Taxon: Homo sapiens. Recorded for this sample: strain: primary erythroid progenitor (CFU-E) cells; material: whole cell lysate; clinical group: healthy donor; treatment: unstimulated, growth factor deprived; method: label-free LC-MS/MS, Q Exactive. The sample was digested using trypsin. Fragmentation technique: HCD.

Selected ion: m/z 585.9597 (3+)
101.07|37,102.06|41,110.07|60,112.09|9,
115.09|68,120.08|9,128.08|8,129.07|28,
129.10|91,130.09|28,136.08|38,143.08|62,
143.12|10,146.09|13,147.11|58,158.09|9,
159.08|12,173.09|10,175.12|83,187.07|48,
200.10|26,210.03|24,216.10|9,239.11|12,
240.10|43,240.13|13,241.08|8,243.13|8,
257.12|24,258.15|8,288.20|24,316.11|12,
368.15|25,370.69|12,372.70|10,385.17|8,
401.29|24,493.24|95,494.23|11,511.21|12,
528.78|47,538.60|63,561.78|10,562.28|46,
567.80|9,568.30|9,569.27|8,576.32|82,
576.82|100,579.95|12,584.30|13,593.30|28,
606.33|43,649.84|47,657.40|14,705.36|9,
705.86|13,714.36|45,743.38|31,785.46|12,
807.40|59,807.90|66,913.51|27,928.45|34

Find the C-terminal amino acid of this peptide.
Residue: arginine (R).

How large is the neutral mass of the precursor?
Result 1754.857 Da; calc: (m/z − 1.00728) × 3.

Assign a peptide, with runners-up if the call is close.
AAGEELEKGQHLGSSSR
Probability: 99%
Alternative assignments: none

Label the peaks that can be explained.
175.12 = y1 | 493.24 = y5 | 606.33 = y6 | 743.38 = y7 | 928.45 = y9 | 528.78 = y10++ | 593.30 = y11++ | 649.84 = y12++ | 714.36 = y13++ | 807.40 = y15++ | 538.60 = y15+++ | 562.28 = y16+++ | 143.08 = b2 | 200.10 = b3 | 158.09 = y1-NH3 | 584.30 = y11-H2O++ | 705.36 = y13-H2O++ | 705.86 = y13-NH3++ | 115.09 = a2 | 579.95 = parent-H2O+++ | 129.07 = int. AG | 159.08 = int. GE-CO | 187.07 = int. GE | 240.13 = int. EK-H2O | 243.13 = int. EL | 258.15 = int. EK | 316.11 = int. GEE | 101.07 = immonium Q | 102.06 = immonium E | 110.07 = immonium H | 112.09 = immonium R-NH3 | 807.90 = y15++ isotope